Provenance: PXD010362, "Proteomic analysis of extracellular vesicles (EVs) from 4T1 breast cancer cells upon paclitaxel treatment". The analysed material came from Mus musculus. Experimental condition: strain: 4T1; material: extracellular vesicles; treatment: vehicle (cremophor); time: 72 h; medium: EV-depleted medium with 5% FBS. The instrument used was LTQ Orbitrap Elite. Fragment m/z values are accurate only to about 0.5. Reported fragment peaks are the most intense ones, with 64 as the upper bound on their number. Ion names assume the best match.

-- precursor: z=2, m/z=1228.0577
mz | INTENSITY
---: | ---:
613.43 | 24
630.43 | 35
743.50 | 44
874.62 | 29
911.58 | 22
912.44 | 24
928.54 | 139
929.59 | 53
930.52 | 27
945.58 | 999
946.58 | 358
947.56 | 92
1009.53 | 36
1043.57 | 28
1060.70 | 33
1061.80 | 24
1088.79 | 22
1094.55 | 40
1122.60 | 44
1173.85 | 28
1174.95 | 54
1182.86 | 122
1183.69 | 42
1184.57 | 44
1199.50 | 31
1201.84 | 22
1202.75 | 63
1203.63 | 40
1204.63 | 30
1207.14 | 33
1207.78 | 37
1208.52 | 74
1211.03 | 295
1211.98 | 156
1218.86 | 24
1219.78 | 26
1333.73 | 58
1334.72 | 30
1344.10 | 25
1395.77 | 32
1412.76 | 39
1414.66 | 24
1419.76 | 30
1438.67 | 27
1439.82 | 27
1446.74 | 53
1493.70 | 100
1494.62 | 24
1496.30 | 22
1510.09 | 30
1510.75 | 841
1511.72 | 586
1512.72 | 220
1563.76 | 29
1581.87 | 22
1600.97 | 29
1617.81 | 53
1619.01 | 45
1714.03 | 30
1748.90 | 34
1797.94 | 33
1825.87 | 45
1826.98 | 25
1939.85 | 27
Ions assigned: 630.43 y_5; 743.50 y_6 +I; 874.62 y_7 +M; 945.58 y_8 +A; 1060.70 y_9 +D; 1333.73 y_11 +IC[Carbamidomethyl]; 1446.74 y_12 +L; 1617.81 y_14 +GN; 1748.90 y_15 +M; 1009.53 b_8; 1122.60 b_9 +L; 1395.77 b_11 +IC[Carbamidomethyl]; 1510.75 b_12 +D; 1581.87 b_13 +A; 1825.87 b_15 +MI; 1939.85 b_16 +N; 613.43 y_5-NH3; 928.54 y_8-NH3; 1043.57 y_9-NH3; 1493.70 b_12-NH3; 1563.76 b_13-H2O; 1094.55 a_9; 1797.94 a_15; 929.59 y_8-NH3 iso1; 946.58 y_8 iso1; 1061.80 y_9 iso1; 1334.72 y_11 iso1; 1494.62 b_12-NH3 iso1; 1511.72 b_12 iso1; 1826.98 b_15 iso1
Best hit: FREC[Carbamidomethyl]NMGNLIC[Carbamidomethyl]DAMINNNLR, 0.99
Formula: C99H163N33O32S4; Calculated mass: 2454.1025 Da; Mass error: -0.7 ppm; Bond coverage: 10 of 19; Protein: 5'-nucleotidase (Nt5e, Q61503); Residues: 357-376; Protein's organism: Mus musculus